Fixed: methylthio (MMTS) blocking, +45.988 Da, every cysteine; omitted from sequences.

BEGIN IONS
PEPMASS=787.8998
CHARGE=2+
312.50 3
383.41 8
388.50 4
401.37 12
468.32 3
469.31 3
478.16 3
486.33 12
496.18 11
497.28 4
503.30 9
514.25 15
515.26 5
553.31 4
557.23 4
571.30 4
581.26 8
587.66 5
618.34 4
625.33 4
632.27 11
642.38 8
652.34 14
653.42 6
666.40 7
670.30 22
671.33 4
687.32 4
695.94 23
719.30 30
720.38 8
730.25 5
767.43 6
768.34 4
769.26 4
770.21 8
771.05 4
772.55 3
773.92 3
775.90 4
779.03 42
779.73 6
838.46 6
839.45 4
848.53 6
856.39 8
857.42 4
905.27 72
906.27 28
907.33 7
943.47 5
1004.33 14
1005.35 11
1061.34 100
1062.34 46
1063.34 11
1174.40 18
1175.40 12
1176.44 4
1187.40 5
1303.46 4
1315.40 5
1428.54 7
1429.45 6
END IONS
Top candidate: LASEIGVDASEDQIK, near certain, 99%
Theoretical neutral mass: 1573.7835 Da | Mass error: +1.0 ppm | Intensity explained: 81% | Bond coverage: 12 of 14 | From protein: Citrate synthase (BEMITA_LOCUS7857, A0A7S5HG23) | Residues: 317-331 | Observed mass: 1573.785 Da
Fragment ions:
1061.34 → y(10)
905.27 → y(8)
1062.34 → y(10) 13C
779.03 → p-H2O(2+)
719.30 → y(6)
906.27 → y(8) 13C
695.94 → y(13)(2+)
670.30 → b(7)
1174.40 → y(11)
514.25 → b(5)
652.34 → b(7)-H2O or y(12)(2+)
1004.33 → y(9)
486.33 → a(5) or y(4)-NH3
401.37 → b(4)
1175.40 → y(11) 13C
496.18 → b(5)-H2O
1005.35 → y(9) 13C
632.27 → y(5)
503.30 → y(4)
720.38 → y(6) 13C
856.39 → b(9)
642.38 → a(7)
1428.54 → b(14)
1429.45 → b(14) 13C
767.43 → b(8)-H2O
838.46 → b(9)-H2O
1315.40 → b(13)
1187.40 → b(12)
515.26 → b(5) 13C
943.47 → b(10)
553.31 → b(6)-H2O
1303.46 → y(12)
571.30 → b(6)
497.28 → b(5)-H2O 13C
671.33 → b(7) 13C
839.45 → b(9)-H2O 13C
857.42 → b(9) 13C

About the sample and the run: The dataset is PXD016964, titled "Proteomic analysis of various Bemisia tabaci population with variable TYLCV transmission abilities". Sample species: Bemisia tabaci. Cleavage enzyme: trypsin. Acquired on LTQ Orbitrap Velos. The fragment scans are low resolution (about ±0.5 m/z).